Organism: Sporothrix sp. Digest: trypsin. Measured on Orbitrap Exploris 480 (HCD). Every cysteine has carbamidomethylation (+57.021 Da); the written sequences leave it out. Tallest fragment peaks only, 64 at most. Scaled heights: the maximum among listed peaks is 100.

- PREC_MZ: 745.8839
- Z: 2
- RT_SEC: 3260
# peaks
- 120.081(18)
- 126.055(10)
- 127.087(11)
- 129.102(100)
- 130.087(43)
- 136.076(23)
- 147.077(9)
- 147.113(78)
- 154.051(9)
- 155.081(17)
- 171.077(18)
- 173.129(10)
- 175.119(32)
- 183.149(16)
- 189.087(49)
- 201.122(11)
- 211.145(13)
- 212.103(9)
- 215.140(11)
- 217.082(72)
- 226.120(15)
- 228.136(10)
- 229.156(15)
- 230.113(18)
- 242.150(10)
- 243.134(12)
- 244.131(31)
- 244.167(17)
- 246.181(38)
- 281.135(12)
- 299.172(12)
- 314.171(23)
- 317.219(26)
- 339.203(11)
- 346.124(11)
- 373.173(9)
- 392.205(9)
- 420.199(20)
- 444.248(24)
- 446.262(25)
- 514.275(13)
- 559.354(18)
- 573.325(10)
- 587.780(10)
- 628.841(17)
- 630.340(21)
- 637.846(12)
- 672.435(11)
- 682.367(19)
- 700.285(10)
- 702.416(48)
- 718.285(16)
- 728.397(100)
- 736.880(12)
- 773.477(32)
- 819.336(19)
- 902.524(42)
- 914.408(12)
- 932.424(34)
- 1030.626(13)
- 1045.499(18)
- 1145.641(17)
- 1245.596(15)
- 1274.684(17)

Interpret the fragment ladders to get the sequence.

The precursor ion at m/z 745.8839 carries charge 2+, so its neutral mass is 1489.753 Da.

Series: y; read from: C-terminus; start: water plus a proton (19.018):
y1 147.113: +128.095 = K
y2 246.181: +99.068 = V
y3 317.219: +71.038 = A
y4 446.262: +129.043 = E
y6 672.435: +226.173 = a gap consistent with L/I + L/I
y7 773.477: +101.042 = T
y8 902.524: +129.047 = E
y10 1145.641: +243.117 = possibly D + K, or G + W, or R + S
y11 1274.684: +129.043 = E
What is left from the last y ion to MH+: 216.08 = possibly D + T, or E + S

b ladder, starting at 1.007 for a proton, read from the N-terminus:
b2 217.082: +216.075 = possibly D + T, or E + S
b3 346.124: +129.042 = E
b? 718.285: +372.161 = a gap consistent with W + W
b? 819.336: +101.051 = T
b? 932.424: +113.088 = L/I
b? 1045.499: +113.075 = L/I
b? 1245.596: +200.097 = possibly A + E, or L/I + S, or T + V
From: last b ion; to: whole peptide (MH+ - H2O); difference: 227.15 = possibly A + R, or K + V

That gives [216.075 Da]E[243.117 Da]ETLLEAVK; these steps do not settle the rest. Leu and Ile weigh the same, so both are written L.

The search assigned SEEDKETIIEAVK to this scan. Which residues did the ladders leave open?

216.075: SE, 216.075 by calculation
243.117: DK, 243.122 by calculation
Its calculated mass is 1489.751 Da, and the precursor gives 1489.753.

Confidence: 0.99
Peak assignments: 147.11: y1+ | 246.18: y2+ | 317.22: y3+ | 446.26: y4+ | 672.44: y6+ | 773.48: y7+ | 902.52: y8+ | 1145.64: y10+ | 573.33: y10++ | 1274.68: y11+ | 637.85: y11++ | 217.08: b2+ | 346.12: b3+ | 718.29: b6+ | 819.34: b7+ | 932.42: b8+ | 1045.50: b9+ | 587.78: b10++ | 1245.60: b11+ | 129.10: y1-H2O+ | 130.09: y1-NH3+ | 229.16: y2-NH3+ | 628.84: y11-H2O++ | 700.29: b6-H2O+ | 914.41: b8-H2O+ | 189.09: a2+ | 736.88: precursor-H2O++ | 215.14: int. TI | 243.13: int. IE | 244.13: int. DK | 314.17: int. IEA | 373.17: int. EDK